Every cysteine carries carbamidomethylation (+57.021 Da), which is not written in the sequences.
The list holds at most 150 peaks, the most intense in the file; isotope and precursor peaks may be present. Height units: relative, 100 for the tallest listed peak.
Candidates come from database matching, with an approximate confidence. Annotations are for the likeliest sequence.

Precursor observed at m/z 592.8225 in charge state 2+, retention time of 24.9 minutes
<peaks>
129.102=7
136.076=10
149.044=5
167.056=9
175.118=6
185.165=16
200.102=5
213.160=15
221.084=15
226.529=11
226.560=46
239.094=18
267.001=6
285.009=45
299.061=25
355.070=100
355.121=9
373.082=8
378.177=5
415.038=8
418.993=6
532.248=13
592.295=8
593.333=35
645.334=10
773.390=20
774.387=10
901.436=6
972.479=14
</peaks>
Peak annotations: 175.12 = y1, 185.17 = a2, 213.16 = b2, 532.25 = y5, 645.33 = y6, 773.39 = y8, 774.39 = y8+i, 901.44 = y9, 972.48 = y10
Ranking:
1. VLAQGAIGDNAR: confident, 99%
PTMs: none; Molecular formula: C49H85N17O17; Theoretical neutral mass: 1183.6309 Da; Error: -0.4 ppm; Intensity explained: 22%; Bond coverage: 6 of 11; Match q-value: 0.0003; Source protein: Enoyl reductase (ER) domain-containing protein (FOMPIDRAFT_1156177, S8EMH1); Residues: 87-98; Residues the ladder does not order: V1-L2, G5-A6, G8-A11

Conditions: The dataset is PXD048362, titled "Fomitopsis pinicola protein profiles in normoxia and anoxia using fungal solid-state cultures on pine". Sample: Fomitopsis pinicola. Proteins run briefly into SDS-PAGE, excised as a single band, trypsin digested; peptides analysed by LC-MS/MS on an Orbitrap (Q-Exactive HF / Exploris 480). Proteins were cut into peptides with trypsin. The mass spectrometer was Orbitrap Exploris 480.